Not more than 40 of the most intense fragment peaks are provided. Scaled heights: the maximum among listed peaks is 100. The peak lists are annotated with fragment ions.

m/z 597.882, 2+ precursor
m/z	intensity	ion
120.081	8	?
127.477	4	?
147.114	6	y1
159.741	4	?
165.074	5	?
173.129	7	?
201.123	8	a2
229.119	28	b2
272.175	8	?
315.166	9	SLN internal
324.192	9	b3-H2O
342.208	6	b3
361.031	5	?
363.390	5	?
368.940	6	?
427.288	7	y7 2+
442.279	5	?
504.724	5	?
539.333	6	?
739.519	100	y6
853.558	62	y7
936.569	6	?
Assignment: (+42.01)-VSLNPIRILK (confidence 90%)
Modifications: acetylation on the N-terminus | Elemental formula: C55H99N15O14 | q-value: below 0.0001

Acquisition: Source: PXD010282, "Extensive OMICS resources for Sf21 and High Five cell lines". Organisms in this study: Spodoptera frugiperda and Trichoplusia ni. Conditions of this sample: strain: High Five; material: cells; extract: tryptic peptides, high pH reversed-phase prefractionated; method: MaxQuant Andromeda peak list, HCD FTMS. The digesting enzyme was trypsin. Fragment m/z values are singly charged equivalents where a charge could be assigned, and as recorded otherwise.